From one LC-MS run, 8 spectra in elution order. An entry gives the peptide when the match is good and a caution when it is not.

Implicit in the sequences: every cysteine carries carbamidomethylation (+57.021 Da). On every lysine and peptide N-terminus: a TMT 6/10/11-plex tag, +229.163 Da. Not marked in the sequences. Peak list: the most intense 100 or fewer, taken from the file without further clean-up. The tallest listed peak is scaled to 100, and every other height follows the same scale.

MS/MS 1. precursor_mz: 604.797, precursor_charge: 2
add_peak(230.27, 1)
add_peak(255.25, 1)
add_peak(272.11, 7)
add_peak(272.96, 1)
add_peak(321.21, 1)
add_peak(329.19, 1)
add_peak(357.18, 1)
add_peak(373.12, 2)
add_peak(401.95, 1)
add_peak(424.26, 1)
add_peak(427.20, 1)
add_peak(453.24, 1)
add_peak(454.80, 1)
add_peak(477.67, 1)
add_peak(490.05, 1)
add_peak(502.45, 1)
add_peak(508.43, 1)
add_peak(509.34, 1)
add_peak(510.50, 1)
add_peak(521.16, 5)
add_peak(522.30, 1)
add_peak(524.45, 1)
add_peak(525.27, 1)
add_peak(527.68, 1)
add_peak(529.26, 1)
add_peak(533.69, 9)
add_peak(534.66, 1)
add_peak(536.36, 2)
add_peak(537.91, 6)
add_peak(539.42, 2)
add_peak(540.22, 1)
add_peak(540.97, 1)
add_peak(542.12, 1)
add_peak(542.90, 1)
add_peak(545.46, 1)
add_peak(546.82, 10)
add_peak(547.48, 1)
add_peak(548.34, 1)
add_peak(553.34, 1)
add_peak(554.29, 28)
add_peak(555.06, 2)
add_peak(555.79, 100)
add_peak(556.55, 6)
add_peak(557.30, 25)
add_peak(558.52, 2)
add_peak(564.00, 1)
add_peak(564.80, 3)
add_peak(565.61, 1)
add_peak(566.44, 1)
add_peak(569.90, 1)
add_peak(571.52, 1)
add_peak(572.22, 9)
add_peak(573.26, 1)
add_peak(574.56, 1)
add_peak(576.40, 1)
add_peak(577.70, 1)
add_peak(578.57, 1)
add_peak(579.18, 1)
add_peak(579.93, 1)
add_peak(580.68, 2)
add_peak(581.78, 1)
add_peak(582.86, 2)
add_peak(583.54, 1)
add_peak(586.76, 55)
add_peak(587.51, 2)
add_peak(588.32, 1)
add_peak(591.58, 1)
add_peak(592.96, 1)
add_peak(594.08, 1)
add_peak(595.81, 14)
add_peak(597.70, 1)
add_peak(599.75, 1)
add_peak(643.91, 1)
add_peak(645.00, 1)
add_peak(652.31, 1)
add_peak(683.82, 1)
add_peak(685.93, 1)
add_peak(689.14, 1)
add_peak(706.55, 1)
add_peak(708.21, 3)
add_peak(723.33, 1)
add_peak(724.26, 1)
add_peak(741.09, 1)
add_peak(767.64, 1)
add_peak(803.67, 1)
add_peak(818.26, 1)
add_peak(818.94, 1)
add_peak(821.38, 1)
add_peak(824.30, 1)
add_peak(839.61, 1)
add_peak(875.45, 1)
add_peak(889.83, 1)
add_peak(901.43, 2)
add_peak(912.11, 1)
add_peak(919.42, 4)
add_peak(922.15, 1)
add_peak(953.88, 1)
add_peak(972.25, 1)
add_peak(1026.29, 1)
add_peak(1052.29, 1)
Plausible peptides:
#1 GPTS[+79.9663]PSTPR (prob. 0.70)
#2 GPT[+79.9663]SPSTPR (prob. 0.10)
#3 GPTSPS[+79.9663]TPR (prob. 0.05)
The peaks do not settle the modification site.
Annotated peaks (first sequence):
272.11,y_2 +PR
557.30,y_5 +PST
554.29,b_4-H3PO4
919.42,b_7-H2O
555.79,precursor-H3PO4++
595.81,precursor-H2O++

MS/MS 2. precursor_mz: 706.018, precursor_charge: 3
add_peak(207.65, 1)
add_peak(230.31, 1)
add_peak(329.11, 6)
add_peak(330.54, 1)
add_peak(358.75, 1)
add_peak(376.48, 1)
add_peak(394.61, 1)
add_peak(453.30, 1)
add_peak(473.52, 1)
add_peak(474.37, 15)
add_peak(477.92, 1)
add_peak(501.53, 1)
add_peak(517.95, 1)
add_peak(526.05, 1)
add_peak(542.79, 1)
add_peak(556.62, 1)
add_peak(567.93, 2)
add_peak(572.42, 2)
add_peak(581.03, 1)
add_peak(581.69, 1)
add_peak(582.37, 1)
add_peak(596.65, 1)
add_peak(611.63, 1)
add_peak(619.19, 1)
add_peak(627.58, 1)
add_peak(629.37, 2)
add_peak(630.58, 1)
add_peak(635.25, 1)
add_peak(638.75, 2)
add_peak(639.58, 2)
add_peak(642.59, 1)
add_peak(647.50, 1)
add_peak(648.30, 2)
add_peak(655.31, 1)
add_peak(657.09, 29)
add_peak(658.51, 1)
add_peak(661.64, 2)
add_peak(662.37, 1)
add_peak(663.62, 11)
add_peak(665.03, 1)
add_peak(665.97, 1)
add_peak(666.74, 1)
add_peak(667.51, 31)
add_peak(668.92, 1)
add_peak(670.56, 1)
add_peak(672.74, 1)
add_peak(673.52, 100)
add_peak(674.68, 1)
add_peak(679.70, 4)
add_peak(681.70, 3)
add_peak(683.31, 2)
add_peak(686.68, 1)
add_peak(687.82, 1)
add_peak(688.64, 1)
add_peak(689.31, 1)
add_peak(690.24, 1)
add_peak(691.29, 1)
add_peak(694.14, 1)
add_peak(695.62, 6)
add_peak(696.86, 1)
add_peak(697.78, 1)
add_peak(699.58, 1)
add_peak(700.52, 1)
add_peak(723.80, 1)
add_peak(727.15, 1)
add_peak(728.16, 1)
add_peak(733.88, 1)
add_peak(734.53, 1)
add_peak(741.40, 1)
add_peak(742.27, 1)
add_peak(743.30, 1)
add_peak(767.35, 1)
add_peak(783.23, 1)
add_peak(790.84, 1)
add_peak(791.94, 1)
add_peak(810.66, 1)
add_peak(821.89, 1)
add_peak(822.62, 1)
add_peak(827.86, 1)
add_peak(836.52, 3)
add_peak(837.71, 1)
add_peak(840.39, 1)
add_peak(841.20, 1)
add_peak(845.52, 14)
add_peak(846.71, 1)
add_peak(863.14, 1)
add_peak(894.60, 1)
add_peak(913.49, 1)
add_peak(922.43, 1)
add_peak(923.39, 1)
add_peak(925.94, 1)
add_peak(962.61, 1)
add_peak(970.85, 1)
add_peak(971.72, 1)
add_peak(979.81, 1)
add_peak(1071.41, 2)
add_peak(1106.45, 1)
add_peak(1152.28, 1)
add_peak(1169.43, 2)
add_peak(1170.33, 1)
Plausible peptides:
#1 KSTGDSQNLGSSS[+79.9663]PGR (prob. 0.75)
#2 KSTGDSQNLGS[+79.9663]SSPGR (prob. 0.10)
#3 KSTGDSQNLGSS[+79.9663]SPGR (prob. 0.05)
The peaks do not settle the modification site.
Annotated peaks (first sequence):
329.11,y_3 +PGR
1169.43,y_11
474.37,b_5++
638.75,b_8++ +SQN
695.62,b_9++ +L
572.42,y_6-H3PO4
845.52,b_13-H3PO4++
673.52,precursor-H3PO4+++
1170.33,y_11 M+1

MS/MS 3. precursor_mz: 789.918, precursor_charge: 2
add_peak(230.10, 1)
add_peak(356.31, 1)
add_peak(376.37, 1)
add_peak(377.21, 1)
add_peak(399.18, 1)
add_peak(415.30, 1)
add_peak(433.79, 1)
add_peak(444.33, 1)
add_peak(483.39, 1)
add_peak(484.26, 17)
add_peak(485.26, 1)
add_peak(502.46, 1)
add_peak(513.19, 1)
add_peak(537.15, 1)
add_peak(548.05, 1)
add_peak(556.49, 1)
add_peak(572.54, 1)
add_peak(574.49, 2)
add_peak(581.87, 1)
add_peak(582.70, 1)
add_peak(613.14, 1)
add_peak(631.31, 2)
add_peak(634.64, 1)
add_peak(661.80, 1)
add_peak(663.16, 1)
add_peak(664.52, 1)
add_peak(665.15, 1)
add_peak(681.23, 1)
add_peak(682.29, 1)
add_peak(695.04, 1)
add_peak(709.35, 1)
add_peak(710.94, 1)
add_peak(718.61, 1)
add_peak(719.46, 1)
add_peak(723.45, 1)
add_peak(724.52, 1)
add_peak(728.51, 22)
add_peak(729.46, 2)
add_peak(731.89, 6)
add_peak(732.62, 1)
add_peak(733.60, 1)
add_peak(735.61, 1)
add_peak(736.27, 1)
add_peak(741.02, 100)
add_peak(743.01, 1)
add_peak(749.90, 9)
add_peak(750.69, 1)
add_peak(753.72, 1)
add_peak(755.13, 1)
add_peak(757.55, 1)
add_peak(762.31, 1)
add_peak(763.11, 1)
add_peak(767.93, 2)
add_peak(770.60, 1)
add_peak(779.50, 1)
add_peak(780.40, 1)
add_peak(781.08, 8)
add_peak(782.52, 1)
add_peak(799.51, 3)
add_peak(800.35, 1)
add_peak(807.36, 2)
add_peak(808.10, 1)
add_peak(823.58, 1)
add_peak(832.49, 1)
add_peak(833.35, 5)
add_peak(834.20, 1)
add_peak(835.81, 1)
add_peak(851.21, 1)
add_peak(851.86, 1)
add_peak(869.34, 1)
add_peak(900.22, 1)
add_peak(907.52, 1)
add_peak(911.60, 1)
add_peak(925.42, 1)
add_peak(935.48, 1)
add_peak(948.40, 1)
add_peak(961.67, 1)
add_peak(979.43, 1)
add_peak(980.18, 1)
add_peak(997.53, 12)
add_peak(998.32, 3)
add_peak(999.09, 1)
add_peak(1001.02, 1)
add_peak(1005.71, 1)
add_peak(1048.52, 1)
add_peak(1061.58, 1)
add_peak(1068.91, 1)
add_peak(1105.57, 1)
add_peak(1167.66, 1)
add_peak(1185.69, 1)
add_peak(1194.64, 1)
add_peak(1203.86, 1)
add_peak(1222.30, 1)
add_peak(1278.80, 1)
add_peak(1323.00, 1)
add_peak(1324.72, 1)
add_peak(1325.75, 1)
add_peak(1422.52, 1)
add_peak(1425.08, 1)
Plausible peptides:
#1 GQS[+79.9663]PTAPGPTK (prob. 0.99)
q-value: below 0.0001; Residues the ladder does not order: G1-S3, P4-T5, P7-G8, P9-K11
Annotated peaks:
574.49,y_3 +PTK
728.51,y_5 +PG
799.51,y_6 +A
997.53,y_8 +PT
484.26,b_3-H3PO4
833.35,b_6-H2O
907.52,b_8-H3PO4
741.02,precursor-H3PO4++
781.08,precursor-H2O++
485.26,b_3-H3PO4 M+1
729.46,y_5 M+1
800.35,y_6 M+1
834.20,b_6-H2O M+1

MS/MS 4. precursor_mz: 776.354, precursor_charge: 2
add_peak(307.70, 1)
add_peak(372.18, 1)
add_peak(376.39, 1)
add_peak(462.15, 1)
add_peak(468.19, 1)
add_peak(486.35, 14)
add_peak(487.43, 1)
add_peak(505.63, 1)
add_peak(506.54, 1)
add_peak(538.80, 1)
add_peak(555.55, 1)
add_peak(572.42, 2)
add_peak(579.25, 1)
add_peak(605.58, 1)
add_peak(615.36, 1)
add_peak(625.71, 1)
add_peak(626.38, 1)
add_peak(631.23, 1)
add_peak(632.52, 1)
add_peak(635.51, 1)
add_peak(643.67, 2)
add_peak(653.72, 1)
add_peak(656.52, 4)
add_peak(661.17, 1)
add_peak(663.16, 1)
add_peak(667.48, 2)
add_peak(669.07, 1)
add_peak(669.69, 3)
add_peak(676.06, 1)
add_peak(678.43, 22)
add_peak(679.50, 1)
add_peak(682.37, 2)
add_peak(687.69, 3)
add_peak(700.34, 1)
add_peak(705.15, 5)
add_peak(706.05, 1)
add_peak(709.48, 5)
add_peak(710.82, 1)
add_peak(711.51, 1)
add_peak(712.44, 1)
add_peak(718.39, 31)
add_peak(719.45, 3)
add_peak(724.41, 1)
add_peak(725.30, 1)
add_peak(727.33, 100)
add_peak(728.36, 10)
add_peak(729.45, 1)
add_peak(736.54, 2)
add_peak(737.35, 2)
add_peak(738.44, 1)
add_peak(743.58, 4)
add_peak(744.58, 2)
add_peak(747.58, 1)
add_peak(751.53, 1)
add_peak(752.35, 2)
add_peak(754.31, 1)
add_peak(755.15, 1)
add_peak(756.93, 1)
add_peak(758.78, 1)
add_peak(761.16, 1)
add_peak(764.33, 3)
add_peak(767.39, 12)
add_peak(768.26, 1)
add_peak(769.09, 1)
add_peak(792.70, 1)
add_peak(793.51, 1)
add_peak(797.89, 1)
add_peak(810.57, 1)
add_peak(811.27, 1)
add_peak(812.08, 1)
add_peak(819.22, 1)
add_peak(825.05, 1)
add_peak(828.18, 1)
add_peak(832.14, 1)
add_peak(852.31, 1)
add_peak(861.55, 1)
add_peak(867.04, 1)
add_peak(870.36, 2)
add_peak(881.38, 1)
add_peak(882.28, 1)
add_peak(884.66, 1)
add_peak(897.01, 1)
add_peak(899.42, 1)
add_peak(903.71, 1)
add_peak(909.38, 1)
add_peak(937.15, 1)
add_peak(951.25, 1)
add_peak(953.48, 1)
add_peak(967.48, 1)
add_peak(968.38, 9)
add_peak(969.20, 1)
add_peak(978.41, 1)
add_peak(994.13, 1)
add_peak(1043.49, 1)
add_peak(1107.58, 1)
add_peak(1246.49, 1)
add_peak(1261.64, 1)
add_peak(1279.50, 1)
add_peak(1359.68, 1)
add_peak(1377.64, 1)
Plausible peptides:
#1 T[+79.9663]ATSASAS[+79.9663]PTLR (prob. 0.65)
#2 TAT[+79.9663]SASAS[+79.9663]PTLR (prob. 0.15)
#3 TATS[+79.9663]ASAS[+79.9663]PTLR (prob. 0.15)
The peaks do not settle the modification site.
Annotated peaks (first sequence):
486.35,y_4
572.42,b_4-H3PO4
968.38,b_8-H3PO4
727.33,precursor-H3PO4++
767.39,precursor-H2O++
487.43,y_4 M+1
969.20,b_8-H3PO4 M+1

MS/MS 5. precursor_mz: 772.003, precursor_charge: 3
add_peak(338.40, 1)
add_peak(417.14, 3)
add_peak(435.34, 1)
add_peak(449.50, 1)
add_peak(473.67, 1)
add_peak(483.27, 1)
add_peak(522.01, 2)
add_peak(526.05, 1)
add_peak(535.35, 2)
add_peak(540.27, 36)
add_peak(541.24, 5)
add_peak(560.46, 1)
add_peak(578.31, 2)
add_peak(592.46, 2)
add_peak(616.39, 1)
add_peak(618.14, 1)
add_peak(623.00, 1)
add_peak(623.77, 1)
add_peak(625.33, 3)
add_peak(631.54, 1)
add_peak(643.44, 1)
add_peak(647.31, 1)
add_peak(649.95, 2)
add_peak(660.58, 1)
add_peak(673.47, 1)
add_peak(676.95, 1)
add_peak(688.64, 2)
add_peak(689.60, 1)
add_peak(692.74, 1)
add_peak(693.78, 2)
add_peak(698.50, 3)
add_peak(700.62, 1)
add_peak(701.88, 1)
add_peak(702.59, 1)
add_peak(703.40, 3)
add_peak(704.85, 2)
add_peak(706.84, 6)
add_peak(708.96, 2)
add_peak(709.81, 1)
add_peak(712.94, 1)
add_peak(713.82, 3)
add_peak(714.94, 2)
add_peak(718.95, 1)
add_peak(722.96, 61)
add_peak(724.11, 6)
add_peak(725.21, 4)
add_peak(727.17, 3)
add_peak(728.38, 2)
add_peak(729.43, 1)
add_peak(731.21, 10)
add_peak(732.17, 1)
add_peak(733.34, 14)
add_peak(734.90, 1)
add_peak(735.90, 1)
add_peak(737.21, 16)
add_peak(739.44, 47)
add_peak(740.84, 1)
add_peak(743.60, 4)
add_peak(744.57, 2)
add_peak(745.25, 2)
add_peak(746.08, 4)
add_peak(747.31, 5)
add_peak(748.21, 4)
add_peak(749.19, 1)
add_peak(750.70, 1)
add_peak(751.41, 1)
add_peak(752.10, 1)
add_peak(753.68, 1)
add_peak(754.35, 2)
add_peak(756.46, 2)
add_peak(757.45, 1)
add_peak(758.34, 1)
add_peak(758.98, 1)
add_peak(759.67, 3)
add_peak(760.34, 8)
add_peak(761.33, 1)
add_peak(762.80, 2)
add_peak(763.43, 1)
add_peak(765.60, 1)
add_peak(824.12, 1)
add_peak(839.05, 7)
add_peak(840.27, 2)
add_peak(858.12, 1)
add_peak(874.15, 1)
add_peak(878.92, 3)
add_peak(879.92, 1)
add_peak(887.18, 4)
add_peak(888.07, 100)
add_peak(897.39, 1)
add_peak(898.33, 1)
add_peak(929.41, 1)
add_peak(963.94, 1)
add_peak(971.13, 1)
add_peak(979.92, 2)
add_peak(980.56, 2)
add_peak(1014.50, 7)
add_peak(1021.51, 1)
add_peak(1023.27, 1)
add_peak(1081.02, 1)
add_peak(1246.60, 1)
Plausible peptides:
#1 SMGSQEDDS[+79.9663]GNKPSSYS (prob. 0.80)
#2 SMGS[+79.9663]QEDDSGNKPSSYS (prob. 0.15)
The peaks do not settle the modification site.
Annotated peaks (first sequence):
540.27,y_5
733.34,y_11++
592.46,b_4
888.07,b_12++
703.40,b_5-NH3
839.05,b_12-H3PO4++
878.92,b_12-H2O++
1014.50,b_15-H2O++
739.44,precursor-H3PO4+++
541.24,y_5 M+1

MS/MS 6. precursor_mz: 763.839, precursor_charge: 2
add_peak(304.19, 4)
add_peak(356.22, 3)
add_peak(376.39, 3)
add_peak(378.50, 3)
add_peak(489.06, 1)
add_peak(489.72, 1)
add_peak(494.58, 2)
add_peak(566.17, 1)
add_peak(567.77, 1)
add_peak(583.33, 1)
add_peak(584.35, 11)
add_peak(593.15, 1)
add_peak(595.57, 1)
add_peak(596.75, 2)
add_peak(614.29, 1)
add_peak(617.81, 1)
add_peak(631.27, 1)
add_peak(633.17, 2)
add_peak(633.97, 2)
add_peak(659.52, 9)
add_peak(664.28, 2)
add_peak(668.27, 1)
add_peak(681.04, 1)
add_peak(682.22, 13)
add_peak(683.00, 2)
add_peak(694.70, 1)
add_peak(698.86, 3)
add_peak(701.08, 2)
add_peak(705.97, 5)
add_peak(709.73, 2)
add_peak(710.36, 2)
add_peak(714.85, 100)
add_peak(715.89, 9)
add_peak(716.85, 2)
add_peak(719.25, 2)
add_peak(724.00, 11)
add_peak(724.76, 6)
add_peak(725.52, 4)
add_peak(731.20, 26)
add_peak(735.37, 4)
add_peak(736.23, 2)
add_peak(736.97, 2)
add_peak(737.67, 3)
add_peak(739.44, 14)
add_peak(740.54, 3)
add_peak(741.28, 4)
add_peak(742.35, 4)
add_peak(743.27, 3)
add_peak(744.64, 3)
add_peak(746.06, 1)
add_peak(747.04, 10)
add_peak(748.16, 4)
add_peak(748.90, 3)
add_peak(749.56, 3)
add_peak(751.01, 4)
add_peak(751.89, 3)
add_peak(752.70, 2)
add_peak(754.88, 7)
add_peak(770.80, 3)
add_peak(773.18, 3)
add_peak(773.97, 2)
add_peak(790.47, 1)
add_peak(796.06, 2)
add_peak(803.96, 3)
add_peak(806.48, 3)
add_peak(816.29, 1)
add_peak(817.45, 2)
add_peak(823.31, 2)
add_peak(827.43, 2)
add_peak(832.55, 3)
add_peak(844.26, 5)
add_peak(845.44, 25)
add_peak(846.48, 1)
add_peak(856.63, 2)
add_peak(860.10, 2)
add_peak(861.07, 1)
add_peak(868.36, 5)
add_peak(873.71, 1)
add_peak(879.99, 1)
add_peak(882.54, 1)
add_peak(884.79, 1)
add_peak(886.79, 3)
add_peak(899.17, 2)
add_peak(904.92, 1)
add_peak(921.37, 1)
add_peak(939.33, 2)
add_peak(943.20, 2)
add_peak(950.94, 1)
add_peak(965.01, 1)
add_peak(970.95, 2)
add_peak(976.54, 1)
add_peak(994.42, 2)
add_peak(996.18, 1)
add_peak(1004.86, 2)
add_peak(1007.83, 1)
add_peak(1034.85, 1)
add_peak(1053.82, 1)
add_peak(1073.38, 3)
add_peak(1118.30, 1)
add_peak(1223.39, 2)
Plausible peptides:
#1 GS[+79.9663]LDWPEEER (prob. 0.99)
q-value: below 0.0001; Residues the ladder does not order: G1-D4, P6-E8, E9-R10
Annotated peaks:
304.19,y_2 +ER
659.52,y_5 +PEE
845.44,y_6 +W
682.22,b_4
868.36,b_5 +W
827.43,y_6-H2O
356.22,b_2-H3PO4
584.35,b_4-H3PO4
714.85,precursor-H3PO4++
754.88,precursor-H2O++
846.48,y_6 M+1

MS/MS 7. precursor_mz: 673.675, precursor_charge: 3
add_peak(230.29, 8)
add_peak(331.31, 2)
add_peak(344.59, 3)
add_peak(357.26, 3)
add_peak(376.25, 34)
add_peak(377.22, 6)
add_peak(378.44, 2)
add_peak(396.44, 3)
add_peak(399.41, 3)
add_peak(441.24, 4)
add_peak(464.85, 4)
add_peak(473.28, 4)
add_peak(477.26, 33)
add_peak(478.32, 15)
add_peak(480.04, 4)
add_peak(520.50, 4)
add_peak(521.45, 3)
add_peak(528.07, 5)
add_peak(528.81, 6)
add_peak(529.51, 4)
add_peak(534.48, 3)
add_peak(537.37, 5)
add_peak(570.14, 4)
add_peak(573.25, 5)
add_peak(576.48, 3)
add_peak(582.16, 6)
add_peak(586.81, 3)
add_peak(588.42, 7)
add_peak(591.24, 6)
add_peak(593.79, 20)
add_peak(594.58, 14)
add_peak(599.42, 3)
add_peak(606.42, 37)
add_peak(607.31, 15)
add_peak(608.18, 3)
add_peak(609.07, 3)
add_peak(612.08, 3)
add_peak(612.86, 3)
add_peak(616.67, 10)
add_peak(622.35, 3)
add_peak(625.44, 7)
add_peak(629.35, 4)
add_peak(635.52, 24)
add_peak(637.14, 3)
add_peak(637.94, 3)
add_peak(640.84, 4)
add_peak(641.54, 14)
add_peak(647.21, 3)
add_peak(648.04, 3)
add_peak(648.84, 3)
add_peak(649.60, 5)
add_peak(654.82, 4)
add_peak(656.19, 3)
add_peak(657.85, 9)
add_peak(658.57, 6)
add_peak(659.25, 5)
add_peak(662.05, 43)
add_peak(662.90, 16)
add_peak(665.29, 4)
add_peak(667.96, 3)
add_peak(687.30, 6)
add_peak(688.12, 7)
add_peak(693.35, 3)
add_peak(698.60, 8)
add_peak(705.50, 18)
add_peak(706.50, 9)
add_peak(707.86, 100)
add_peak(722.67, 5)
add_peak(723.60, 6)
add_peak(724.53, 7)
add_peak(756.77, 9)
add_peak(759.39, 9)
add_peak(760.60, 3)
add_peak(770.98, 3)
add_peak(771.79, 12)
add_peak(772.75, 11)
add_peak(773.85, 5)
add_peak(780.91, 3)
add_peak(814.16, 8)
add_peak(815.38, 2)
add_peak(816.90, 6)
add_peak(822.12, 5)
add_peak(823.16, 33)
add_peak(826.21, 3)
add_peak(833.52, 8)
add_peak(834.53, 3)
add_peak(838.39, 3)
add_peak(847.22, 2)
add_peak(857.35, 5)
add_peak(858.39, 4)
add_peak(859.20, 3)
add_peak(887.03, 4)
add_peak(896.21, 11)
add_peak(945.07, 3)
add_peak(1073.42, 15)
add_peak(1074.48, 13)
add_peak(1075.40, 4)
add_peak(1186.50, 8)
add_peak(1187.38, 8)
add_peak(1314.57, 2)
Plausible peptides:
#1 METS[+79.9663]VSEIQVETK (prob. 0.70)
#2 MET[+79.9663]SVSEIQVETK (prob. 0.15)
#3 METSVS[+79.9663]EIQVETK (prob. 0.10)
The peaks do not settle the modification site.
Annotated peaks (first sequence):
376.25,y_1 +K
477.26,y_2 +T
606.42,y_3 +E
705.50,y_4 +V
833.52,y_5 +Q
591.24,b_3 +MET
857.35,b_5 +S[+79.9663]V
1073.42,b_7 +SE
1186.50,b_8 +I
593.79,b_8++
1314.57,b_9 +Q
657.85,b_9++
771.79,b_11++ +VE
780.91,y_12-H3PO4++
759.39,b_5-H3PO4
698.60,b_10-H2O++
377.22,y_1 M+1
607.31,y_3 M+1
706.50,y_4 M+1
834.53,y_5 M+1

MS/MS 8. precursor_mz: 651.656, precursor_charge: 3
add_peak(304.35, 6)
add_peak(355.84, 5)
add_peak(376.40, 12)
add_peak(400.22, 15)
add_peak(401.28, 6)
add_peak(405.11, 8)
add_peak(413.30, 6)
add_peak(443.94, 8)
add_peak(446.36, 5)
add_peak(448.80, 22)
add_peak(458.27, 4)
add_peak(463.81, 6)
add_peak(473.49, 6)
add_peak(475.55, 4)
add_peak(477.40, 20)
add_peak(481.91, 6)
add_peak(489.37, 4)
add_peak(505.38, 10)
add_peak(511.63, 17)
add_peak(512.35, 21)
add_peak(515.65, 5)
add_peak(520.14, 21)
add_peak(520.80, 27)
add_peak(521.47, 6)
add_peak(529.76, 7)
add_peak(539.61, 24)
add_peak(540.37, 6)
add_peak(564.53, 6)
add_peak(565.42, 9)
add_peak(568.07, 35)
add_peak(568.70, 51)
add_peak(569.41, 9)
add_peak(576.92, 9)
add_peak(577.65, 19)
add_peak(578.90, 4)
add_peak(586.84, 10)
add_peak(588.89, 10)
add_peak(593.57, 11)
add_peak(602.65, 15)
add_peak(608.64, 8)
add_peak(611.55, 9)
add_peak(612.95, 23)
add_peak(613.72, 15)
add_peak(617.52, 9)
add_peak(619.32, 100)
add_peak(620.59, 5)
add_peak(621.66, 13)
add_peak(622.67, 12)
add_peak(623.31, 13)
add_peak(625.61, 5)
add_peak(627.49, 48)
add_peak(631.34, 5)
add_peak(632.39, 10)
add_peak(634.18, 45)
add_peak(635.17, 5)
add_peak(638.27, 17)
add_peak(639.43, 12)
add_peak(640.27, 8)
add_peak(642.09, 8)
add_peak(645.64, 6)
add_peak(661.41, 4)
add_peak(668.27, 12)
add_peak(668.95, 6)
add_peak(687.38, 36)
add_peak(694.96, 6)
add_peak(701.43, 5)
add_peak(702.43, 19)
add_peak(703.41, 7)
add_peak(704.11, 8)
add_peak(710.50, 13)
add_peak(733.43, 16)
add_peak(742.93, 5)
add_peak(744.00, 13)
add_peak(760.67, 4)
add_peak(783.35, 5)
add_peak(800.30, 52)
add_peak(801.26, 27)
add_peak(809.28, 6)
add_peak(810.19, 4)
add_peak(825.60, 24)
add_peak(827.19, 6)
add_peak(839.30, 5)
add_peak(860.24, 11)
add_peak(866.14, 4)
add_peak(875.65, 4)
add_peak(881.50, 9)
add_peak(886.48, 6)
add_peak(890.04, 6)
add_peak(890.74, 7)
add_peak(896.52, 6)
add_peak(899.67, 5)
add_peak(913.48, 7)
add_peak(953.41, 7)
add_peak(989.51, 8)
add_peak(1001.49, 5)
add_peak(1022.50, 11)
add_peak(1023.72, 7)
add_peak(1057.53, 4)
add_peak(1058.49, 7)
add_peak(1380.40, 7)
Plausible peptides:
#1 AVPNVDAGSIIS[+79.9663]DTER (prob. 0.85)
#2 AVPNVDAGSIISDT[+79.9663]ER (prob. 0.10)
The peaks do not settle the modification site.
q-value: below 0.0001; Residues the ladder does not order: A1-V2, P3-N4, D6-A7
Annotated peaks (first sequence):
304.35,y_2 +ER
405.11,y_3 +T
520.14,y_4 +D
687.38,y_5 +S[+79.9663]
800.30,y_6 +I
913.48,y_7 +I
1057.53,y_9 +GS
400.22,b_2 +AV
611.55,b_4 +PN
710.50,b_5 +V
896.52,b_7 +DA
953.41,b_8 +G
477.40,b_8++
577.65,b_10++ +SI
634.18,b_11++ +I
890.04,b_15++
702.43,y_6-H3PO4
1022.50,b_9-H2O
568.70,b_10-H2O++
668.27,b_12-H3PO4++
825.60,b_14++ or b_6
619.32,precursor-H3PO4+++
401.28,b_2 M+1
703.41,y_6-H3PO4 M+1
801.26,y_6 M+1

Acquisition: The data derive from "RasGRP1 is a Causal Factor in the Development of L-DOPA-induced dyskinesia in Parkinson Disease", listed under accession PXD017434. Source species: Mus musculus. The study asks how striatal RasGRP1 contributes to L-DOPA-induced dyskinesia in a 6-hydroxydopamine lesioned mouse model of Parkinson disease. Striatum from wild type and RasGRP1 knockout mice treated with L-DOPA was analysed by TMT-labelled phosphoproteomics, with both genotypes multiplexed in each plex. Digest: trypsin. Instrument = Orbitrap Fusion; fragmentation = CID. Fragment m/z values are accurate only to about 0.5.